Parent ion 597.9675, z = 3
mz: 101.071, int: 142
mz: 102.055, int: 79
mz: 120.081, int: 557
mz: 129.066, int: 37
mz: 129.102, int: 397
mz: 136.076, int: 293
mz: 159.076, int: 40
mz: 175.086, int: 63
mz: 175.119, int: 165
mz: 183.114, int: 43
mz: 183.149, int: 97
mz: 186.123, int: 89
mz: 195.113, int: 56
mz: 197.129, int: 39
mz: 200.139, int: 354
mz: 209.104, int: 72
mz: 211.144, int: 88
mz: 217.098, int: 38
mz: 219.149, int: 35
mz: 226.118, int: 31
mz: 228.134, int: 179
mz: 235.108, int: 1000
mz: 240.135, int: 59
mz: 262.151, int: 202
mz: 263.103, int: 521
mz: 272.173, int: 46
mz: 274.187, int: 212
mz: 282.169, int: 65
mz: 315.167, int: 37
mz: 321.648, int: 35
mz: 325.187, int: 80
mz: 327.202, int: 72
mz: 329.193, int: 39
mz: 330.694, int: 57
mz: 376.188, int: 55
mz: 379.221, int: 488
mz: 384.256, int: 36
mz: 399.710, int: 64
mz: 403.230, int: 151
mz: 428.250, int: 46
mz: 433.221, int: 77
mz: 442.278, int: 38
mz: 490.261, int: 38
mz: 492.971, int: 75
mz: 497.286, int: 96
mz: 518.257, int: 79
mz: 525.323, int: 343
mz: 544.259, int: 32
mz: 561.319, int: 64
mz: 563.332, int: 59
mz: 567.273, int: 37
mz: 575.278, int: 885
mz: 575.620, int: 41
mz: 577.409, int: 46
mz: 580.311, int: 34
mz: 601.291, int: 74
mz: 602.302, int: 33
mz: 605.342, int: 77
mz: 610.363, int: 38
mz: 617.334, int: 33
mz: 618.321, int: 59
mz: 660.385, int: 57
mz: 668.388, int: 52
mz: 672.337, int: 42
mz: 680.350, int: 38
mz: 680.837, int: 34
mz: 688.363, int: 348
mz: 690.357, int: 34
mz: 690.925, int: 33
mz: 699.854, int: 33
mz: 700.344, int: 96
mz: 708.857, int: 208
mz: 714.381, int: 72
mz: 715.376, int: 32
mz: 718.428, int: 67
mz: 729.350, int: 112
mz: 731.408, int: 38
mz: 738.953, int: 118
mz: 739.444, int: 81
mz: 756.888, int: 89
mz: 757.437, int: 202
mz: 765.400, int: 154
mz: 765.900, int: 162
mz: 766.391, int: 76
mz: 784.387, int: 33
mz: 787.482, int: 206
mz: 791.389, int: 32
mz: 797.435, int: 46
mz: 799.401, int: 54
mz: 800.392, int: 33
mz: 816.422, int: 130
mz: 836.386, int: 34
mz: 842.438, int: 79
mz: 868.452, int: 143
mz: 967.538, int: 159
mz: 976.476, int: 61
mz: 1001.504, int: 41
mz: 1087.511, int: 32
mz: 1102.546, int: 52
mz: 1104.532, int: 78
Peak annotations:
- 175.119: y1
- 274.187: y2
- 403.230: y3
- 518.257: y4
- 575.278: y5
- 688.363: y6
- 816.422: y7
- 1001.504: y9
- 1102.546: y10
- 680.350: y12++
- 708.857: y13++
- 765.400: y14++
- 263.103: b2
- 376.188: b3
- 791.389: b7
- 976.476: b9
- 1104.532: b10
- 799.401: y7-NH3
- 399.710: y7-H2O++
- 699.854: y13-H2O++
- 700.344: y13-NH3++
- 756.888: y14-NH3++
- 672.337: b6-H2O
- 1087.511: b10-NH3
- 544.259: b10-NH3++
- 800.392: b15-H2O++
- 235.108: a2
- 159.076: int TG
- 186.123: int GK
- 315.167: int GKE
- 428.250: int LGKE
- 101.071: Q immonium
- 102.055: E immonium
- 120.081: F immonium
- 765.900: y14++ iso1
Peptide: DFLGKETGQQIGDEVR (0.99)
Chemical formula: C76H122N22O28 | Calculated mass: 1790.8799 Da | Mass error: +0.4 ppm | Matched intensity: 49% | Backbone bonds with an ion: 12 of 15 | Species: Homo sapiens | Residues whose order the peaks leave open: D1-F2, K5-E6, G8-Q9

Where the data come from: Sample source (organism): Homo sapiens. Sample conditions: strain: HEK293T; medium: DMEM with 10% fetal calf serum and 2 mM glutamine; method: Q Exactive, HCD, label-free. Fragmentation by HCD.